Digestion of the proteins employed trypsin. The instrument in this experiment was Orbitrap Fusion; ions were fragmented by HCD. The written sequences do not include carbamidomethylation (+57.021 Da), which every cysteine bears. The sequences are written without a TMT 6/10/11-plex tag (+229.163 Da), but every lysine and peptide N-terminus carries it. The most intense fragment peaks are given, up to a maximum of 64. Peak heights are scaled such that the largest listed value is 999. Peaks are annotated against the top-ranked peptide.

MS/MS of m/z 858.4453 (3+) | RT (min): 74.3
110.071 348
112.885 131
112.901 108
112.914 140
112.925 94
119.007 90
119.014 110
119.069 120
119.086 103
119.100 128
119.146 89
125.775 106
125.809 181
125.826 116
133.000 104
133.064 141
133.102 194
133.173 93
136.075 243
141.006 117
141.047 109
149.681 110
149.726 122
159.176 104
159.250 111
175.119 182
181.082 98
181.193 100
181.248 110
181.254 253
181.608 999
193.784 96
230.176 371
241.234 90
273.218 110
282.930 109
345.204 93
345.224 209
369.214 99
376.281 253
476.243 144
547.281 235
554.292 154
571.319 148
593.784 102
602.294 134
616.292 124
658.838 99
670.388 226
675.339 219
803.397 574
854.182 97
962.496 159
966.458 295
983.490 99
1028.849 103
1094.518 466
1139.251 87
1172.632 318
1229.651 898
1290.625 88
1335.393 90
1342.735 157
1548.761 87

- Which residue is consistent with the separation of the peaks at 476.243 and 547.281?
  Gap of 71.038 observed, consistent with residue mass 71.037 for alanine (A).

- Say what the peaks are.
  y1 (175.12), y3 (345.22), y5 (571.32), y6 (670.39), y8 (962.50), y10 (1172.63), y11 (1229.65), y12 (1342.74), b1 (345.20), b2 (476.24), b3 (547.28), b4 (675.34), b5 (803.40), b6 (966.46), b7 (1094.52), b8 2+ (616.29), y5-NH3 (554.29), H immonium (110.07), Y immonium (136.08)

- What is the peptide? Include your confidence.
  DMAQQYQHLGPLYEVPEGLR
Conf.: very high, 99%
Other candidates: -

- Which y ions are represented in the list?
  y1, y3, y5, y6, y8, y10, y11 and y12.

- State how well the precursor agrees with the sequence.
  Calculated m/z 858.4388 implies an error of +7.5 ppm.

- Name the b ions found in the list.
  b1, b2, b3, b4, b5, b6, b7 and b8.